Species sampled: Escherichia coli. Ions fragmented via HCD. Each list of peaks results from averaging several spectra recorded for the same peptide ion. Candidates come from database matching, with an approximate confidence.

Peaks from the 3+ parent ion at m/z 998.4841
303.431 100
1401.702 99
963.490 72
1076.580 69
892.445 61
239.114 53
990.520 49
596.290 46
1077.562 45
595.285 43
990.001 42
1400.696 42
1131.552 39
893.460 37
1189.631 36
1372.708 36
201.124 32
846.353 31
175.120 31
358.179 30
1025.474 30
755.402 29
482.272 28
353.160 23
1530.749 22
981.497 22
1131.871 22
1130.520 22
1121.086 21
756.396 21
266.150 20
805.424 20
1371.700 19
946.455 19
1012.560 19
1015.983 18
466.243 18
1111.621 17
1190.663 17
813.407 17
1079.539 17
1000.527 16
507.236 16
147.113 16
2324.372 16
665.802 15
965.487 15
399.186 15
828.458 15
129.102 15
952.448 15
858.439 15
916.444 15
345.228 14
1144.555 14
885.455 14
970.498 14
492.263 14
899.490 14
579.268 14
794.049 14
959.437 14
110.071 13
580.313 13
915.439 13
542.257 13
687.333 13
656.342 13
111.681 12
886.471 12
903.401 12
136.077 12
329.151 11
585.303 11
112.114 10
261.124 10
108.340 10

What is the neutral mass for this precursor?
From (m/z − 1.00728) × 3 we get 2992.430 Da.

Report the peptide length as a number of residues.
Length: 27 residues.

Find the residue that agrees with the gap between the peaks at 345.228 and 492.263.
Spacing 147.035 -> methionine (M) with oxidation, residue mass 147.035.

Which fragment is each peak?
y1+ +R (175.120), y3+ +VA (345.228), y4+ +M[+15.9949] (492.263), y7+ +DVV (805.424), y8+ +S (892.445), y9+ +A (963.490), y10+ +L (1076.580), y11+ +I (1189.631), b5+ (585.303), b6+ +A (656.342), b7+ +V (755.402), b8+ +C[+57.0215] (915.439), b10+ +SQ (1130.520), b12++ +EA (665.802), b15++ +MDD (846.353), b17++ +II (959.437), b18++ +L (1015.983), y8-CH4SO+ (828.458), y9-CH4SO+ (899.490), y9-NH3+ (946.455), a2+ (201.124), internal QEA (329.151), b7+ isotope (756.396), y8+ isotope (893.460), b8+ isotope (916.444)

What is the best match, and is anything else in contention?
VERAEAVC[+57.0215]SQEAMDDIILASDVVM[+15.9949]VAR 99%

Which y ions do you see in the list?
y1, y3, y4, y7, y8, y9, y10 and y11.